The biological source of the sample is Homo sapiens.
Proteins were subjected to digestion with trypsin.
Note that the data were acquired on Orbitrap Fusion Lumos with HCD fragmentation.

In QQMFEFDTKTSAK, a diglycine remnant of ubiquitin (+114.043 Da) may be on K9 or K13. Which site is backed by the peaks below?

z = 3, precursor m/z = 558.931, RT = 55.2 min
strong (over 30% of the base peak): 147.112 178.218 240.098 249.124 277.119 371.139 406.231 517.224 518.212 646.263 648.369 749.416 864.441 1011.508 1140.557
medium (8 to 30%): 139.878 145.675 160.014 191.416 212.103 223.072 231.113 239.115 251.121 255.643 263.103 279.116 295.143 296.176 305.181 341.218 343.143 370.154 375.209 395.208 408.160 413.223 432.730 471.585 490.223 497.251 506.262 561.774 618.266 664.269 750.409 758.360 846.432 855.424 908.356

What is seen for y1 at 147.112, y3 at 305.181 and y4 at 406.231 fits K9 and does not fit K13. It is on K9, making the peptide QQMFEFDTK(+114.04)TSAK.

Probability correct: 99%
Matched peaks: y1 (147.112), b2-H2O (239.115), b2-NH3 (240.098), FE-CO internal (249.124), MF-CO internal (251.121), FD internal (263.103), FE internal (277.119), MF internal (279.116), y3 (305.181), b3-H2O (370.154), b3-NH3 (371.139), y6++ (375.209), y4 (406.231), MFE internal (408.160), y7++ (432.730), y8-H2O++ (497.251), y8++ (506.262), b4-H2O (517.224), b4-NH3 (518.212), y9-H2O++ (561.774), b5-H2O (646.263), y5 (648.369), b5 (664.269), y6 (749.416), y7-H2O (846.432), y7 (864.441), b7-H2O (908.356), y8 (1011.508), y9 (1140.557)